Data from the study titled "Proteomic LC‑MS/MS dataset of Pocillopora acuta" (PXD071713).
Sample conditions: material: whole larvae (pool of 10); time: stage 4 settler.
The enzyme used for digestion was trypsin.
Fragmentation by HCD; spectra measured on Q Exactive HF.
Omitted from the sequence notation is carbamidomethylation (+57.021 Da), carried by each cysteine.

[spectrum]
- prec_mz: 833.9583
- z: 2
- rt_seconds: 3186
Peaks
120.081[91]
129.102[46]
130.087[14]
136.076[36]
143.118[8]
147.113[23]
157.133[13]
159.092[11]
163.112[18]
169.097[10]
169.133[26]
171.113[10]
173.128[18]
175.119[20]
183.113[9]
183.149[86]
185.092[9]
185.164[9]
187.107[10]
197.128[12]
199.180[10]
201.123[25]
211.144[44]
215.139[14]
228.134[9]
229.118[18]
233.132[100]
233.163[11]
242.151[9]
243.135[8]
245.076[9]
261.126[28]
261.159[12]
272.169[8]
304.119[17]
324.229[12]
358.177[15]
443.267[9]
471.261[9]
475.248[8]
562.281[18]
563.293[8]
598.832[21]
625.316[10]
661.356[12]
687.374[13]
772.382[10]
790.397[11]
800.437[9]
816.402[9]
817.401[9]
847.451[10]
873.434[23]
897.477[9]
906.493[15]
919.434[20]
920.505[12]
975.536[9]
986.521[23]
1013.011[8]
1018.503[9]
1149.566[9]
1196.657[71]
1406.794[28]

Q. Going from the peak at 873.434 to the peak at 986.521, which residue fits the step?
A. The spacing comes out at 113.087. That corresponds to leucine or isoleucine (L/I), residue mass 113.084.

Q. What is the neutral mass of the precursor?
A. 1665.902 Da, i.e. (m/z − 1.00728) × 2.

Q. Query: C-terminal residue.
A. K, lysine.

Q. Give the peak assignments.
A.
- 147.113: y1 +K
- 625.316: y5
- 772.382: y6 +F
- 873.434: y7 +T
- 986.521: y8 +I
- 1196.657: y10 +PL
- 598.832: y10++
- 1406.794: y12 +PI
- 261.126: b2 +M[Oxidation]L
- 358.177: b3 +P
- 471.261: b4 +I
- 129.102: y1-H2O
- 130.087: y1-NH3
- 197.128: b2-CH4SO
- 233.132: a2
- 443.267: a4
- 183.149: internal-LP-CO
- 201.123: internal-DL-CO
- 211.144: internal-LP
- 215.139: internal-IT
- 229.118: internal-DL
- 324.229: internal-LPI
- 687.374: internal-PLITFD
- 120.081: imm. F
- 136.076: imm. Y

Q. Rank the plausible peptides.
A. M[Oxidation]LPIPLITFDLYSK
Match probability: 0.99

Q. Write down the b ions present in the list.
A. b2, b3 and b4.

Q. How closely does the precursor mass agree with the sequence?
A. Calculated m/z 833.9599 implies an error of -1.9 ppm.

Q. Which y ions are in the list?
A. y1, y5, y6, y7, y8, y10 and y12.

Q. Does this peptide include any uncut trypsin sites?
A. No missed sites.